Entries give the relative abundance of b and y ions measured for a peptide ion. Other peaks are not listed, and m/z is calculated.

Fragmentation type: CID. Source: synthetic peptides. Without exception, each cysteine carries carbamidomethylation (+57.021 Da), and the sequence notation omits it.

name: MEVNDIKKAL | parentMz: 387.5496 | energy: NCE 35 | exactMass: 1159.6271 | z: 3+
(261.090,9) = b2 | (286.710,48) = y5(2+) | (331.234,1) = y3 | (360.159,1) = b3 | (401.245,3) = y7(2+)
(450.779,73) = y8(2+) | (459.329,5) = y4 | (515.301,100) = y9(2+) | (572.413,2) = y5 | (589.229,9) = b5

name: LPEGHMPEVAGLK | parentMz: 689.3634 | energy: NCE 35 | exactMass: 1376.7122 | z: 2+
(211.144,2) = b2 | (317.218,4) = y3 | (340.187,2) = b3 | (388.255,6) = y4 | (397.208,2) = b4
(487.324,10) = y5 | (491.263,5) = y9(2+) | (519.774,12) = y10(2+) | (534.267,13) = b5 | (559.769,5) = b11(2+)
(584.295,15) = y11(2+) | (616.366,9) = y6 | (632.821,100) = y12(2+) | (665.308,34) = b6 | (713.419,66) = y7
(844.460,33) = y8 | (891.403,6) = b8 | (981.519,11) = y9 | (990.471,7) = b9 | (1038.540,20) = y10
(1061.508,6) = b10 | (1118.530,8) = b11 | (1167.583,12) = y11 | (1231.614,11) = b12 | (1264.635,1) = y12

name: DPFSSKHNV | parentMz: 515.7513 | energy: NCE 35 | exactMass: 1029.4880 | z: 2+
(213.087,1) = b2 | (232.129,2) = y2 | (360.155,4) = b3 | (369.188,3) = y3 | (400.190,5) = b7(2+)
(409.711,9) = y7(2+) | (447.187,2) = b4 | (457.212,8) = b8(2+) | (458.238,100) = y8(2+) | (497.283,3) = y4
(584.315,3) = y5 | (671.347,11) = y6 | (818.416,3) = y7

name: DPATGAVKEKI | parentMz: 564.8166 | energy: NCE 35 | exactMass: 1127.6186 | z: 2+
(213.087,2) = b2 | (260.197,4) = y2 | (284.124,6) = b3 | (370.701,4) = b8(2+) | (385.172,8) = b4
(389.239,2) = y3 | (423.258,2) = y8(2+) | (435.222,3) = b9(2+) | (442.193,8) = b5 | (458.777,8) = y9(2+)
(499.269,28) = b10(2+) | (507.303,100) = y10(2+) | (513.230,4) = b6 | (517.334,5) = y4 | (612.299,9) = b7
(616.403,4) = y5 | (687.440,3) = y6 | (740.394,1) = b8 | (744.461,15) = y7 | (845.509,11) = y8
(869.436,12) = b9 | (916.546,2) = y9 | (997.531,2) = b10